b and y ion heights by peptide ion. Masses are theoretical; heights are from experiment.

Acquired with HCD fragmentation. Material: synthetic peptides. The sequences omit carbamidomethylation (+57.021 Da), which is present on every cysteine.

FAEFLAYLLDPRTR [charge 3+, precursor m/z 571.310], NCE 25
[175.119, 1%] (y1)
[219.113, 29%] (b2)
[265.164, 20%] (y4(2+))
[322.677, 2%] (y5(2+))
[348.155, 15%] (b3)
[379.219, 1%] (y6(2+))
[435.761, 4%] (y7(2+))
[495.224, 5%] (b4)
[517.293, 15%] (y8(2+))
[529.320, 18%] (y4)
[552.812, 40%] (y9(2+))
[608.308, 3%] (b5)
[609.354, 35%] (y10(2+))
[644.347, 1%] (y5)
[679.345, 2%] (b6)
[682.888, 50%] (y11(2+))
[747.409, 100%] (y12(2+))
[782.928, 33%] (y13(2+))
[842.408, 1%] (b7)
[955.492, 1%] (b8)
[1068.576, 1%] (b9)
[1183.603, 1%] (b10)

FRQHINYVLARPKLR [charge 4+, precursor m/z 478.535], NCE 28
[175.119, 12%] (y1)
[228.131, 3%] (b5(3+))
[257.179, 1%] (y4(2+))
[285.151, 27%] (b4(2+))
[288.203, 1%] (y2)
[304.177, 2%] (b2)
[335.230, 1%] (y5(2+))
[341.693, 23%] (b5(2+))
[370.748, 3%] (y6(2+))
[372.573, 1%] (y9(3+))
[398.714, 32%] (b6(2+))
[410.587, 1%] (y10(3+))
[427.290, 24%] (y7(2+))
[432.235, 2%] (b3)
[448.282, 12%] (y11(3+))
[466.930, 11%] (b11(3+))
[476.824, 32%] (y8(2+))
[480.246, 11%] (b7(2+))
[493.968, 3%] (y12(3+))
[513.351, 6%] (y4)
[529.780, 4%] (b8(2+))
[558.356, 42%] (y9(2+))
[569.294, 64%] (b4)
[579.674, 1%] (b14(3+))
[586.322, 2%] (b9(2+))
[588.688, 1%] (y14(3+))
[615.378, 100%] (y10(2+))
[671.919, 9%] (y11(2+))
[682.378, 2%] (b5)
[796.421, 1%] (b6)

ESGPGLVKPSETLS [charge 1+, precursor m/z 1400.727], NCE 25
[541.262, 33%] (b6)
[633.309, 17%] (y6)
[640.330, 100%] (b7)
[761.404, 96%] (y7)
[768.425, 62%] (b8)
[860.472, 23%] (y8)
[865.478, 6%] (b9)
[952.510, 7%] (b10)
[973.556, 4%] (y9)
[1081.552, 31%] (b11)
[1127.631, 16%] (y11)
[1182.600, 18%] (b12)
[1184.652, 34%] (y12)
[1271.684, 17%] (y13)
[1295.684, 56%] (b13)

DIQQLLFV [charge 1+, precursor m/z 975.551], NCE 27
[229.118, 8%] (b2)
[265.155, 4%] (y2)
[357.177, 25%] (b3)
[485.235, 63%] (b4)
[598.320, 100%] (b5)
[711.404, 27%] (b6)
[747.440, 4%] (y6)
[858.472, 12%] (b7)

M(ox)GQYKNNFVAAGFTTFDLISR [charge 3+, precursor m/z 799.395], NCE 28
[175.119, 15%] (y1)
[205.064, 7%] (b2)
[262.151, 25%] (y2)
[333.123, 15%] (b3)
[375.235, 9%] (y3)
[426.687, 22%] (b7(2+))
[476.759, 3%] (y8(2+))
[488.319, 22%] (y4)
[496.186, 14%] (b4)
[500.221, 60%] (b8(2+))
[549.755, 32%] (b9(2+))
[585.274, 42%] (b10(2+))
[603.346, 28%] (y5)
[620.793, 21%] (b11(2+))
[649.303, 28%] (b12(2+))
[722.838, 2%] (b13(2+))
[750.414, 47%] (y6)
[773.361, 8%] (b14(2+))
[851.462, 70%] (y7)
[852.367, 10%] (b7)
[952.510, 88%] (y8)
[999.435, 37%] (b8)
[1098.504, 21%] (b9)
[1099.578, 43%] (y9)
[1156.600, 100%] (y10)
[1169.541, 9%] (b10)
[1227.637, 40%] (y11)
[1240.578, 4%] (b11)
[1297.599, 8%] (b12)
[1298.674, 55%] (y12)
[1397.742, 8%] (y13)

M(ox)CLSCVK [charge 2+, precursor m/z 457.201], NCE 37
[147.113, 100%] (y1)
[246.181, 66%] (y2)
[308.073, 39%] (b2)
[406.212, 34%] (y3)
[421.157, 19%] (b3)
[493.244, 96%] (y4)
[606.328, 39%] (y5)
[766.359, 11%] (y6)

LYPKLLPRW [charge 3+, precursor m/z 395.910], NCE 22
[205.097, 1%] (y1)
[229.629, 2%] (y3(2+))
[251.655, 1%] (b4(2+))
[277.155, 9%] (b2)
[286.171, 1%] (y4(2+))
[308.197, 1%] (b5(2+))
[361.198, 1%] (y2)
[364.739, 1%] (b6(2+))
[406.761, 6%] (y6(2+))
[455.287, 100%] (y7(2+))
[458.251, 20%] (y3)
[491.316, 1%] (b8(2+))
[502.302, 1%] (b4)
[536.819, 21%] (y8(2+))
[571.335, 6%] (y4)
[615.386, 2%] (b5)
[684.419, 17%] (y5)
[728.471, 1%] (b6)
[812.514, 2%] (y6)

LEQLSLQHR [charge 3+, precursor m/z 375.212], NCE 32
[156.593, 2%] (y2(2+))
[175.119, 57%] (y1)
[220.622, 2%] (y3(2+))
[243.134, 13%] (b2)
[277.164, 6%] (y4(2+))
[312.178, 42%] (y2)
[320.680, 15%] (y5(2+))
[371.193, 7%] (b3)
[377.222, 6%] (y6(2+))
[440.236, 60%] (y3)
[505.773, 1%] (y8(2+))
[553.320, 37%] (y4)
[571.309, 1%] (b5)
[640.353, 100%] (y5)
[753.437, 43%] (y6)
[881.495, 1%] (y7)

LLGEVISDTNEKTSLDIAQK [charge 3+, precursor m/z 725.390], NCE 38
[147.113, 97%] (y1)
[227.175, 100%] (b2)
[275.171, 59%] (y2)
[284.197, 46%] (b3)
[346.208, 93%] (y3)
[413.239, 36%] (b4)
[459.293, 64%] (y4)
[574.320, 41%] (y5)
[674.359, 27%] (y12(2+))
[687.404, 12%] (y6)
[774.436, 29%] (y7)
[775.389, 39%] (y14(2+))
[831.931, 23%] (y15(2+))
[875.483, 55%] (y8)
[974.497, 13%] (y18(2+))
[1003.578, 31%] (y9)
[1132.621, 15%] (y10)
[1246.664, 11%] (y11)
[1347.711, 11%] (y12)
[1462.738, 15%] (y13)
[1549.770, 19%] (y14)

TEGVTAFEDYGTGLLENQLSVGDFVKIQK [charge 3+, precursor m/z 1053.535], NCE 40
[147.113, 8%] (y1)
[231.098, 88%] (b2)
[275.171, 14%] (y2)
[288.119, 100%] (b3)
[387.187, 11%] (b4)
[388.255, 20%] (y3)
[516.350, 38%] (y4)
[615.419, 9%] (y5)
[706.341, 1%] (b7)
[762.487, 12%] (y6)
[877.514, 2%] (y7)
[934.536, 16%] (y8)
[1033.604, 6%] (y9)
[1120.636, 14%] (y10)
[1233.720, 6%] (y11)
[1361.779, 2%] (y12)
[1475.822, 4%] (y13)
[1604.864, 3%] (y14)

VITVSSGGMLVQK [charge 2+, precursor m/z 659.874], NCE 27
[147.113, 19%] (y1)
[213.160, 37%] (b2)
[275.171, 11%] (y2)
[314.207, 29%] (b3)
[413.276, 6%] (b4)
[503.273, 6%] (y10(2+))
[553.797, 8%] (y11(2+))
[732.407, 19%] (y7)
[819.439, 32%] (y8)
[906.471, 100%] (y9)
[1005.540, 27%] (y10)
[1106.587, 81%] (y11)